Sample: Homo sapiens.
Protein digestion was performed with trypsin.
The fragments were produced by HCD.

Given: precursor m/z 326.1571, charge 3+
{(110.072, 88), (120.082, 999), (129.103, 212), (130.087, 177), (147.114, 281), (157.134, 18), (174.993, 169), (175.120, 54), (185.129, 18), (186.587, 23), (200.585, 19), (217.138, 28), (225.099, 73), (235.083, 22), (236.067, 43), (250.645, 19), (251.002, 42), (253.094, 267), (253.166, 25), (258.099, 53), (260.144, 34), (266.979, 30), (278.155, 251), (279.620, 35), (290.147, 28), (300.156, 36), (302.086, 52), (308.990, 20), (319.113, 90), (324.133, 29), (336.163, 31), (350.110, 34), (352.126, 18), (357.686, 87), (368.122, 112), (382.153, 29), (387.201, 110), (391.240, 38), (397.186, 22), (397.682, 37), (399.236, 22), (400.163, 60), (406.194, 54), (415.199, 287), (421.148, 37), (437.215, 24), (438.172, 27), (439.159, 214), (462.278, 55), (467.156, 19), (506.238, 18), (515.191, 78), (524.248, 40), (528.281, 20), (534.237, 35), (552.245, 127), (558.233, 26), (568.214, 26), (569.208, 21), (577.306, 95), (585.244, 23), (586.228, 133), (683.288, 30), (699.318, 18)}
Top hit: FDHN(+0.98)AIMK
Chance of being right: 99%
Competing matches: none close
PTMs: deamidation on N4 | Chemical formula: C43H65N11O13S | Monoisotopic mass: 975.4484 Da | Precursor mass error: +1.1 ppm | Species: Homo sapiens | Observed mass: 975.449 Da
Interpreted peaks:
imm(H): 110.072
imm(F): 120.082
y1-H2O: 129.103
y1-NH3: 130.087
y1: 147.114
internal AI-CO: 157.134
internal AI: 185.129
b3++: 200.585
internal DH-CO: 225.099
internal DH: 253.094
b4++: 258.099
y2-H2O: 260.144
y2: 278.155
internal N(+0.98)AI: 300.156
internal HN(+0.98)A: 324.133
y6++: 357.686
internal DHN(+0.98): 368.122
b3-H2O: 382.153
y3: 391.240
b3: 400.163
y7-H2O++: 406.194
y7++: 415.199
internal HN(+0.98)AI: 437.215
internal DHN(+0.98)A: 439.159
y4: 462.278
b4: 515.191
a5: 558.233
b5-H2O: 568.214
y5: 577.306
b5: 586.228
b6: 699.318